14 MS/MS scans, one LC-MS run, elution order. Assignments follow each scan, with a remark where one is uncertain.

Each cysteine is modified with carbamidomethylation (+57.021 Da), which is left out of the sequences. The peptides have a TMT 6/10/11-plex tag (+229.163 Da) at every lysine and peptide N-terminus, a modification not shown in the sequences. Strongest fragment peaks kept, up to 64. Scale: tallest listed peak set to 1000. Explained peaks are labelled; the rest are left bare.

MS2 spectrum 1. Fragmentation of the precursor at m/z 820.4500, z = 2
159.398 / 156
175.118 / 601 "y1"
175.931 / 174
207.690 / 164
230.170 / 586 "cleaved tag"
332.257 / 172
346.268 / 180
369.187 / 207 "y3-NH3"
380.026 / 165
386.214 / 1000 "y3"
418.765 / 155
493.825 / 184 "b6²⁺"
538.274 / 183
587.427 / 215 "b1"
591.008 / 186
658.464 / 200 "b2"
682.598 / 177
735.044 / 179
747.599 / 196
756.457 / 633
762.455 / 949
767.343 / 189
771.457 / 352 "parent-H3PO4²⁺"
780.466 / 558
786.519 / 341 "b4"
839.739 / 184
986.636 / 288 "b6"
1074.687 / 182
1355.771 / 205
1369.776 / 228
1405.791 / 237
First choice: KAGAVTST(+79.97)PNR, good, 85%; KAGAVTS(+79.97)TPNR, speculative, 15%
Same sequence; the site is what is uncertain.

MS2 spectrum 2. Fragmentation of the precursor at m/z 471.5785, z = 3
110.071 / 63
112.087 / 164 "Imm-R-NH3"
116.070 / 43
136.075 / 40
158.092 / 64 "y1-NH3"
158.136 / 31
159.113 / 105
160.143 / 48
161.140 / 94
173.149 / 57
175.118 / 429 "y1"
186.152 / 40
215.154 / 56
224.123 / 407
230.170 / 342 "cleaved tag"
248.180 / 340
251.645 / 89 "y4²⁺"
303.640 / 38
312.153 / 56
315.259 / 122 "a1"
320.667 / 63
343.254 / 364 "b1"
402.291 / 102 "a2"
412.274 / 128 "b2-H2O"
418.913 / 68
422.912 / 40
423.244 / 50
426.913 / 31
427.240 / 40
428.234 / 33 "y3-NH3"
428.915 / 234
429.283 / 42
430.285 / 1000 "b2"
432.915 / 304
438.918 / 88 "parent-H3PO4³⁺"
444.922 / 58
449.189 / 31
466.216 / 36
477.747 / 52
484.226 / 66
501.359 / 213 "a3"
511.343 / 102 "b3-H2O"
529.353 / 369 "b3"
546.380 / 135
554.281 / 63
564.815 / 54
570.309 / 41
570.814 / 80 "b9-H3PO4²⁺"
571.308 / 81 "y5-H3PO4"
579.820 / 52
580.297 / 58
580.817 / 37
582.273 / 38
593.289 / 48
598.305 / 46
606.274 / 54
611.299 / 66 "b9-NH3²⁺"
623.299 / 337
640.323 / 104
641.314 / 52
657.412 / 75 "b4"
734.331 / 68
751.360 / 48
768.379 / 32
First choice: LSVQSS(+79.97)GNRR, fair, 70%; LSVQS(+79.97)SGNRR, speculative, 30%
Same sequence; the site is what is uncertain.

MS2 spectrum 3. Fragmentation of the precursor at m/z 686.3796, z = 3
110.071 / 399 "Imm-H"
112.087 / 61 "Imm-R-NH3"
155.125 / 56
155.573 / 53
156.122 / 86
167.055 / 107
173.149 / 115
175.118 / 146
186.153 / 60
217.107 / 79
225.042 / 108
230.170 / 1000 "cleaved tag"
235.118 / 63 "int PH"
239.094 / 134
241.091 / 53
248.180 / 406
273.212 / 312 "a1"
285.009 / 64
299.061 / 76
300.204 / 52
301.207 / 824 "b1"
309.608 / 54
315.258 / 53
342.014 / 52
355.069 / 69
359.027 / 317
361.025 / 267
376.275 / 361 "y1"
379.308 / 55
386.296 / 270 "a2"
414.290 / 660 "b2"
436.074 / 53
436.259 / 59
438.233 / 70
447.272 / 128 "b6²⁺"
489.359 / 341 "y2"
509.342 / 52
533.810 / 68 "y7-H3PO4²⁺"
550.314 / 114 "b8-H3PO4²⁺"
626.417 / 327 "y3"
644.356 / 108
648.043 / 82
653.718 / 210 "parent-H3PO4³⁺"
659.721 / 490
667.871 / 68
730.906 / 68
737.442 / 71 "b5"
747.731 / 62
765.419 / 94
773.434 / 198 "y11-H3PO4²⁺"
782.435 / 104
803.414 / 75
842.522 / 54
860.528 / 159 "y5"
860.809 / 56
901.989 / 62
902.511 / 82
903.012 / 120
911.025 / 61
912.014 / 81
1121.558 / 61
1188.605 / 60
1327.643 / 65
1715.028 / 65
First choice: AIPPERHS(+79.97)PHHLK, firm, 99%

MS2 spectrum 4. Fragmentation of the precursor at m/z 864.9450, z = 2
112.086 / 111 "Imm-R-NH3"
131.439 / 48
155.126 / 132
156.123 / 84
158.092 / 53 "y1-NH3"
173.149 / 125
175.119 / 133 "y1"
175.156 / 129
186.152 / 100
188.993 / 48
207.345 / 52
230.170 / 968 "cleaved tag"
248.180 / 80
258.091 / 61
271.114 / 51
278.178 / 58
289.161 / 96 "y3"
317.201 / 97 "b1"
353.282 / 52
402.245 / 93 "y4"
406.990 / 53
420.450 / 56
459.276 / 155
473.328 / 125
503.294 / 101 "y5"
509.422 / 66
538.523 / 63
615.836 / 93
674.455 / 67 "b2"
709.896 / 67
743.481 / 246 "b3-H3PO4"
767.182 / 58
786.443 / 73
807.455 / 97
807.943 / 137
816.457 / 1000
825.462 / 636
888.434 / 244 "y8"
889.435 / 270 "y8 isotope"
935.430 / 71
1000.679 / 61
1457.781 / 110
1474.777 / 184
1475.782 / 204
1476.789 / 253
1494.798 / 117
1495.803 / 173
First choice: SKS(+79.97)PCQTLGGR, firm, 99%

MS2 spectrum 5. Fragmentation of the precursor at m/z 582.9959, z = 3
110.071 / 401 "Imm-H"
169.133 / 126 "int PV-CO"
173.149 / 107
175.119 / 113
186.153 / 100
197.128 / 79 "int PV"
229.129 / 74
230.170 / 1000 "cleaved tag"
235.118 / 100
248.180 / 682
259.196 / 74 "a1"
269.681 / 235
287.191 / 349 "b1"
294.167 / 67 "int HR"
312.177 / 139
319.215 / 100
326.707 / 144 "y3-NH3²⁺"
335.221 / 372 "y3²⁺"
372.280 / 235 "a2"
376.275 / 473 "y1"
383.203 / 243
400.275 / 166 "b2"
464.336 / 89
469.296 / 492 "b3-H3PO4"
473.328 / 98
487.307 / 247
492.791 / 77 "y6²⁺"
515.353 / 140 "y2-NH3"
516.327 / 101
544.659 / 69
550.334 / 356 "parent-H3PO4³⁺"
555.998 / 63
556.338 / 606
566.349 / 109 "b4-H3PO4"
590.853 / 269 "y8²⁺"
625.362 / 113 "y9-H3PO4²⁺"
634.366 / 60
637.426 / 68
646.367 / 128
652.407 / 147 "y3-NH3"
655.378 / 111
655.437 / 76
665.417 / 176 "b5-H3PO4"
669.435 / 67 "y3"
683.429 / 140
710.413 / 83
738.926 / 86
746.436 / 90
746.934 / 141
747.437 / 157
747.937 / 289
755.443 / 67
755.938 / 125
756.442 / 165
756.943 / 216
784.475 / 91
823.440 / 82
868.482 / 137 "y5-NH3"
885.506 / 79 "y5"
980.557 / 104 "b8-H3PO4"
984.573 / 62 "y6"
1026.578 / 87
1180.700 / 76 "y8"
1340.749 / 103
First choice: GIS(+79.97)PVVSEHRK, firm, 99%

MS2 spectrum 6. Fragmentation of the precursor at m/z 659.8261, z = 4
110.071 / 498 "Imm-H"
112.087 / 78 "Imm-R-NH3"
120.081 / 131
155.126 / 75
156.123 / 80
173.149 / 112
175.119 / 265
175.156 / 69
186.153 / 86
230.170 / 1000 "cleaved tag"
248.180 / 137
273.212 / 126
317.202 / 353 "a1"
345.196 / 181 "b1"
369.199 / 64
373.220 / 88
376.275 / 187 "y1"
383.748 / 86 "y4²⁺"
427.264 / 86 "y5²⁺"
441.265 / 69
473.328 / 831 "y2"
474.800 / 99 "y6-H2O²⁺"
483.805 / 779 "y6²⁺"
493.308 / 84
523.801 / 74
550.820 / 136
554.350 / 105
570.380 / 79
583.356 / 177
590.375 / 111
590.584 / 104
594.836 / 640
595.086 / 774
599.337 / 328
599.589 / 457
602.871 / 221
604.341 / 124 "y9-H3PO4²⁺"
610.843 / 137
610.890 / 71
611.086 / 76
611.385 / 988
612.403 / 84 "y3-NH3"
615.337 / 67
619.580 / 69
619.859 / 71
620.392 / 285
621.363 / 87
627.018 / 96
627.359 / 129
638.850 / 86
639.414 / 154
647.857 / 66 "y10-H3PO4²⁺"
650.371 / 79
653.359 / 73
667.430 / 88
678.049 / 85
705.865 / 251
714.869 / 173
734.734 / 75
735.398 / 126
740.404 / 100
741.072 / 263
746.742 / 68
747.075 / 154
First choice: DM(+15.99)S(+79.97)LKDSGS(+79.97)DLSHRPK, fair, 65%; DM(+15.99)S(+79.97)LKDS(+79.97)GSDLSHRPK, speculative, 15%; DM(+15.99)SLKDS(+79.97)GS(+79.97)DLSHRPK, speculative, 10%
Same sequence; the site is what is uncertain.

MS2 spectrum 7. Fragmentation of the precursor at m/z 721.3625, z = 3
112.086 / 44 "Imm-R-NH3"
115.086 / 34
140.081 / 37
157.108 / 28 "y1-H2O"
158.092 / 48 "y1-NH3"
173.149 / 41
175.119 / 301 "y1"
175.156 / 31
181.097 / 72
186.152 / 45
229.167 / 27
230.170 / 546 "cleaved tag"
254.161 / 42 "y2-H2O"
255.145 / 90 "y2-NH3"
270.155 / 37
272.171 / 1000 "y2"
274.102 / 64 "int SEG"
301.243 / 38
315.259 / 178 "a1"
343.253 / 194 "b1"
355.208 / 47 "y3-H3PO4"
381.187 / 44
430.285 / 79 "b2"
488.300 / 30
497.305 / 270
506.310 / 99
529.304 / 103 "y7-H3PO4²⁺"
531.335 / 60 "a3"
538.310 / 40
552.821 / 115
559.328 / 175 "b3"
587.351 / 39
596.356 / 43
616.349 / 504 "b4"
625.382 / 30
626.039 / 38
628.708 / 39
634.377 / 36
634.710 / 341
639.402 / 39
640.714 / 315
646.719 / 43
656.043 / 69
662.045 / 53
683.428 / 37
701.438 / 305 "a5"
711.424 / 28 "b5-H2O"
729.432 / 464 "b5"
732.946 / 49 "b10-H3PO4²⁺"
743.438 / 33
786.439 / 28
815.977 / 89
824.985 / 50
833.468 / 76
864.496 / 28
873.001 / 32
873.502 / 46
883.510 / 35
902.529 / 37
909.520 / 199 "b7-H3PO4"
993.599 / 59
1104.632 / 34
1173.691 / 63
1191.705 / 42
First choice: ISEGLPT(+79.97)PTKM(+15.99)T(+79.97)PR, firm, 98%

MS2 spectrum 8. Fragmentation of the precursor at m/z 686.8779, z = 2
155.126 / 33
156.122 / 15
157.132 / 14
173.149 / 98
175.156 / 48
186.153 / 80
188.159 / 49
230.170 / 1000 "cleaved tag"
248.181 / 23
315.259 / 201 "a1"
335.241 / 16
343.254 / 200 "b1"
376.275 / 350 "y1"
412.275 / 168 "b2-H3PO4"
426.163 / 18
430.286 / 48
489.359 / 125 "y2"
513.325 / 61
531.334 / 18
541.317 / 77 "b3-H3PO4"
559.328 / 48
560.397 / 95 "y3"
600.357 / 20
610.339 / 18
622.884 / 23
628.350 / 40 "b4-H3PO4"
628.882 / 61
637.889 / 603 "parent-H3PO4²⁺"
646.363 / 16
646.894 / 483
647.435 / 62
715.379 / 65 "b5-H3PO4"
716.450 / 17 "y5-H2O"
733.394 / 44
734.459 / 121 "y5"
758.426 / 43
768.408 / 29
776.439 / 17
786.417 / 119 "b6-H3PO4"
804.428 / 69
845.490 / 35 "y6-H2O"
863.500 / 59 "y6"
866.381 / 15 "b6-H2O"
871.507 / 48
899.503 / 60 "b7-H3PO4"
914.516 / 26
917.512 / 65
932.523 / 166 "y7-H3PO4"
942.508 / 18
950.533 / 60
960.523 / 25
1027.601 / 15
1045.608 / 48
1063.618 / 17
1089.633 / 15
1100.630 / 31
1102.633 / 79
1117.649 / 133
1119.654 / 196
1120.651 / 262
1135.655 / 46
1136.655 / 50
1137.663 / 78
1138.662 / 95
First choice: LS(+79.97)ESSALK, good, 90%; LSES(+79.97)SALK, speculative, 5%
Same sequence; the site is what is uncertain.

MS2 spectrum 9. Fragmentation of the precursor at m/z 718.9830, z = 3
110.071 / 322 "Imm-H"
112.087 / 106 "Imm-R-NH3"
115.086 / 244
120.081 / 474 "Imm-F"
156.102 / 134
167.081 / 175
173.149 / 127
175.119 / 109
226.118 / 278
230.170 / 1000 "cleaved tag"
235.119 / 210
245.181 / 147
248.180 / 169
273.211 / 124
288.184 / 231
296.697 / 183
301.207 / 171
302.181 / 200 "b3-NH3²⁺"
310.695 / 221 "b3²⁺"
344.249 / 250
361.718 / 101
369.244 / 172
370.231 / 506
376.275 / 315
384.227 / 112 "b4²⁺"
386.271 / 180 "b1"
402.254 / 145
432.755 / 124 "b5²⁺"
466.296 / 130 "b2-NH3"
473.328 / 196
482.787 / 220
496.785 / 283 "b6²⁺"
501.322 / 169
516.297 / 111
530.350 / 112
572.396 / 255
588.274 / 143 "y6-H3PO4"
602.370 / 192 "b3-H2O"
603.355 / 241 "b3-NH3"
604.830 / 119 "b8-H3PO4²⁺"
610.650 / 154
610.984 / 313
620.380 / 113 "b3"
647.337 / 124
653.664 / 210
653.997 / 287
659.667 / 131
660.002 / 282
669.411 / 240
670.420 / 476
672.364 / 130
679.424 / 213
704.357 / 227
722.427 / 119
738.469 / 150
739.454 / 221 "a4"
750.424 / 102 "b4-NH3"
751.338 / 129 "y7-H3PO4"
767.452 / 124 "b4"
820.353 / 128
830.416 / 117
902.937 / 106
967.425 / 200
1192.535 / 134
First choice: RPHFPQFS(+79.97)YS(+79.97)ASGRE, tentative, 50%; RPHFPQFS(+79.97)YSAS(+79.97)GRE, tentative, 45%
Same sequence; the site is what is uncertain.

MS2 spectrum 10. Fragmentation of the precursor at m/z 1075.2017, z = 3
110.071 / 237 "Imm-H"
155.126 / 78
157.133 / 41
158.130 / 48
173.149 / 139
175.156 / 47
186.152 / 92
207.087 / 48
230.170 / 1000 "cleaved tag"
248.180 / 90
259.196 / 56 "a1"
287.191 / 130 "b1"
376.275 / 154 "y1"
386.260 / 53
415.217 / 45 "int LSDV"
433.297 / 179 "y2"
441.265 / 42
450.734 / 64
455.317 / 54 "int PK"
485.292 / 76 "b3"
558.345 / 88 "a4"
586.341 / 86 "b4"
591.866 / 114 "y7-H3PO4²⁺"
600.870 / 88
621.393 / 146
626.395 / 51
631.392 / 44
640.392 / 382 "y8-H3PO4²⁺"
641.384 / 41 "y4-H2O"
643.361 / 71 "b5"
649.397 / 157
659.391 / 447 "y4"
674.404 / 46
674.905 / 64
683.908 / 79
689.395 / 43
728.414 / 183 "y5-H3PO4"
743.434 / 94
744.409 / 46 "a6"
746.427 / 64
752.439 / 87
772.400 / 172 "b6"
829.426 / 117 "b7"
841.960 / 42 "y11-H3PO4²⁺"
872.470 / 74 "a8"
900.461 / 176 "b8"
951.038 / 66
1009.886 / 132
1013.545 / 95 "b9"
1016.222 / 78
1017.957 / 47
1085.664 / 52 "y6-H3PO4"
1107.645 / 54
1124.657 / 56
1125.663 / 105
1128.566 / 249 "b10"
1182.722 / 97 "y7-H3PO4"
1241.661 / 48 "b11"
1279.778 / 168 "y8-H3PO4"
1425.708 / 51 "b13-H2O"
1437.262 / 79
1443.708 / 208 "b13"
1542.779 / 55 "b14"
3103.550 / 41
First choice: GPTTGEGALDLSDVHS(+79.97)PPKS(+79.97)PEGK, good, 95%

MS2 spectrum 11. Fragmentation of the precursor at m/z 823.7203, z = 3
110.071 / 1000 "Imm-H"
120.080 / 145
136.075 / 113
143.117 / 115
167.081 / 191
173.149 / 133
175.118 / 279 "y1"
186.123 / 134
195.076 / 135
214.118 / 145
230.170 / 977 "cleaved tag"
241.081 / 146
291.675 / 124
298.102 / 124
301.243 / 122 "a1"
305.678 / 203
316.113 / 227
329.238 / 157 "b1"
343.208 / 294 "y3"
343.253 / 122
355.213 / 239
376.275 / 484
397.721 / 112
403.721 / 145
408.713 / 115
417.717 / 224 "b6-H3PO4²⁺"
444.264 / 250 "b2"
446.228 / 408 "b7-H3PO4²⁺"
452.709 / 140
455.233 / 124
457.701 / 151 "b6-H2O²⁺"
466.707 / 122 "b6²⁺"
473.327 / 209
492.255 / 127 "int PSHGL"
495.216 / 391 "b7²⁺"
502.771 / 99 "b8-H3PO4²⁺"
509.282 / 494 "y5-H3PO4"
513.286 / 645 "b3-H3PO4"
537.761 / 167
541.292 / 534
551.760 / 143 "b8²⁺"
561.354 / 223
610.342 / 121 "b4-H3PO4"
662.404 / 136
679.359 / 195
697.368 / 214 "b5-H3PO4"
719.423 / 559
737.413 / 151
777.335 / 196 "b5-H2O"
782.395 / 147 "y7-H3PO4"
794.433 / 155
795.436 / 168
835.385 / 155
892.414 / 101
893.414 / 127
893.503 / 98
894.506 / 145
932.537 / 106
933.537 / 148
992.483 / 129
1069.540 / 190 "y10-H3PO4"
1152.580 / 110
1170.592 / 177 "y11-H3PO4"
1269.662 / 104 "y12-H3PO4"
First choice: VDS(+79.97)PSHGLVTSSLCIPS(+79.97)PAR, firm, 99%

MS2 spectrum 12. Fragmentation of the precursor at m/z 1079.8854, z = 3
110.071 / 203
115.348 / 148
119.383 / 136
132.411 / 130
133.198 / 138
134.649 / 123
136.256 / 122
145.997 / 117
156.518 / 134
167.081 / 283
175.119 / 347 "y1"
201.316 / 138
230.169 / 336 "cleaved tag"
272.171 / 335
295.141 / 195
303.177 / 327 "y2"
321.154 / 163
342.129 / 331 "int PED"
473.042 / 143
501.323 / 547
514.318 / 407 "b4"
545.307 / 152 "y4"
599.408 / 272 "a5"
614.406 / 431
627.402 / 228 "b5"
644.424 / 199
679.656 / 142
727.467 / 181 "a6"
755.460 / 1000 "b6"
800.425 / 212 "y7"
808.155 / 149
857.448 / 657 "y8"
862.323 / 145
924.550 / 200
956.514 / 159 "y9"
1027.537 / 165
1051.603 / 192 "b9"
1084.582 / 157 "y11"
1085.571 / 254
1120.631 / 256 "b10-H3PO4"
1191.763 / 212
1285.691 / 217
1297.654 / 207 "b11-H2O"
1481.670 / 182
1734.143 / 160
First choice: GLGGLQPAQS(+79.97)PPLSPEDSLGAVGPASLEQR, fair, 70%; GLGGLQPAQSPPLS(+79.97)PEDSLGAVGPASLEQR, speculative, 15%; GLGGLQPAQSPPLSPEDS(+79.97)LGAVGPASLEQR, speculative, 5%
Same sequence; the site is what is uncertain.

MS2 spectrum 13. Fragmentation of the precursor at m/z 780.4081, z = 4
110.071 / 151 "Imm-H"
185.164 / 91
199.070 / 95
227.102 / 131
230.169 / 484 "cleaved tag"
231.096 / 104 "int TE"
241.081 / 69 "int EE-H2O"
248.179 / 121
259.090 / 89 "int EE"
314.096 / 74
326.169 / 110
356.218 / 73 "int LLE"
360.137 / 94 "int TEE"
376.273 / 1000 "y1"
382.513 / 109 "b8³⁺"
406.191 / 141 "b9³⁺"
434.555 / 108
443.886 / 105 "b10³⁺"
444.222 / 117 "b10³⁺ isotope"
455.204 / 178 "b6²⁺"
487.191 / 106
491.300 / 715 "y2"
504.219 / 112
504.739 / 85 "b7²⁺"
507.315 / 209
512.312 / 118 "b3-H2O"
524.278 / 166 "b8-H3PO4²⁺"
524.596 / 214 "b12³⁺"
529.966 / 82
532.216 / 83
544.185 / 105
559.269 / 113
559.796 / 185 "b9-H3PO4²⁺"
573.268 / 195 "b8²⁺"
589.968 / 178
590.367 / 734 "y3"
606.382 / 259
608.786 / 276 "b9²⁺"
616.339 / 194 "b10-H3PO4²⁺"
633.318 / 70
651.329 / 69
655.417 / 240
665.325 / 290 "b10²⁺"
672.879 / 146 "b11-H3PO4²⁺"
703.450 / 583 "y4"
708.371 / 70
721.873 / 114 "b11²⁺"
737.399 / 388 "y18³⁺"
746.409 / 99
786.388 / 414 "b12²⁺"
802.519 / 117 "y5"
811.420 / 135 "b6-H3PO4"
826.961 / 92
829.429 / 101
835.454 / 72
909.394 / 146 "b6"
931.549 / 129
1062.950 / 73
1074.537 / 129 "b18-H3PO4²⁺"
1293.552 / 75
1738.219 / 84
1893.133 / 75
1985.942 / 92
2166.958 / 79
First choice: RGSS(+79.97)PDVHALLEITEESDAVLVDK, fair, 75%; RGS(+79.97)SPDVHALLEITEESDAVLVDK, speculative, 20%
Same sequence; the site is what is uncertain.

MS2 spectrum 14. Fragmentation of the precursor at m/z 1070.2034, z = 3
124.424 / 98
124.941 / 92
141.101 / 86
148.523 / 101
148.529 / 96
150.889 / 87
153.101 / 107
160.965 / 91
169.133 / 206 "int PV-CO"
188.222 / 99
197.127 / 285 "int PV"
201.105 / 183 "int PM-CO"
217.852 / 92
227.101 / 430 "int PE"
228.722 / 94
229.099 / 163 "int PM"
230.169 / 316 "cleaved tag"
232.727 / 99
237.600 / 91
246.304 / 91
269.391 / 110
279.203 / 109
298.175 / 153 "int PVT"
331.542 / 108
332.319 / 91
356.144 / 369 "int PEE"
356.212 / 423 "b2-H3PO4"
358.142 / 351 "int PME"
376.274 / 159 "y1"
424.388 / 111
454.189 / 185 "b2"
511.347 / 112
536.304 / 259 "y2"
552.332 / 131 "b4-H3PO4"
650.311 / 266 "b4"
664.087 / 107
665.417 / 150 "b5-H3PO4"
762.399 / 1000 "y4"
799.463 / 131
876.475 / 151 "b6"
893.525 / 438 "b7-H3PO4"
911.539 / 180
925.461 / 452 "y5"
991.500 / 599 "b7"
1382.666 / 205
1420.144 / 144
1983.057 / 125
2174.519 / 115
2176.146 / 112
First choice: GS(+79.97)PVLLDPEELAPVTPMEVYPECK, good, 90%

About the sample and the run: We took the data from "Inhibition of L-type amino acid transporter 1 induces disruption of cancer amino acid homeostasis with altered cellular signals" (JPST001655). Species of origin: Homo sapiens. Experimental condition: material: biliary tract cancer cells; strain: KKU-100; time: 15 min; extract: Fe(III)-IMAC phosphopeptide enrichment. Protease: trypsin. The peptides were measured on Q Exactive.